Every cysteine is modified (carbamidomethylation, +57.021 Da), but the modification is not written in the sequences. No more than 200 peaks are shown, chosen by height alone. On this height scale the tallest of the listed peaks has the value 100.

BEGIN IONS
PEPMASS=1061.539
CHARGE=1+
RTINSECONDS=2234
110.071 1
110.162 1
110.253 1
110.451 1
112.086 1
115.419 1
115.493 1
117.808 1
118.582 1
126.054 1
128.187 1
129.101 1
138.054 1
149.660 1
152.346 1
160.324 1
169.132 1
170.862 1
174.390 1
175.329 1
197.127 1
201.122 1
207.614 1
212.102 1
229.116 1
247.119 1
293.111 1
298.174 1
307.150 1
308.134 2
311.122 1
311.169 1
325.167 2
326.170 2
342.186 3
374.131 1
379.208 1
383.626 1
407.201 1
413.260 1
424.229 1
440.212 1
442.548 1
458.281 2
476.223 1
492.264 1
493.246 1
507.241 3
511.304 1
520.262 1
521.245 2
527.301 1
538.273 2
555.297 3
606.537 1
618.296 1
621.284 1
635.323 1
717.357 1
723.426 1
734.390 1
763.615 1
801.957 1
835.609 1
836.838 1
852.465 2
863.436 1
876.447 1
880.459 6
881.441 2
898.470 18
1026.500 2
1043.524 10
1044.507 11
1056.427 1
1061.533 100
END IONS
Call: QGRVNPVEY
Confidence in the match: 0.99
Modified residues: none
Chemical formula: C46H72N14O15
Monoisotopic mass: 1060.5302 Da
Backbone bonds with an ion: 6 of 8
Measured neutral mass: 1060.532 Da
Stretches of unproven order: Q1-G2, P6-V7
Identified fragments:
- y2, 311.122
- y4, 507.241
- y5, 621.284
- y7, 876.447
- b3, 342.186
- b5, 555.297
- b8, 880.459
- y2-H2O, 293.111
- b4-NH3, 424.229
- b5-NH3, 538.273
- b6-NH3, 635.323
- b7-NH3, 734.390
- b8-NH3, 863.436
- a5, 527.301
- a8, 852.465
- p-H2O, 1043.524
- p-NH3, 1044.507
- p, 1061.533
- internal PV-CO, 169.132
- internal PV, 197.127
- internal VE-CO, 201.122
- internal NP, 212.102
- internal VE, 229.116
- internal VNP, 311.169
- internal PVE, 326.170
- internal NPVE, 440.212
- imm(R-NH3), 112.086

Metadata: Prep note: protease digestion skipped. Acquisition was done on Orbitrap Fusion Lumos.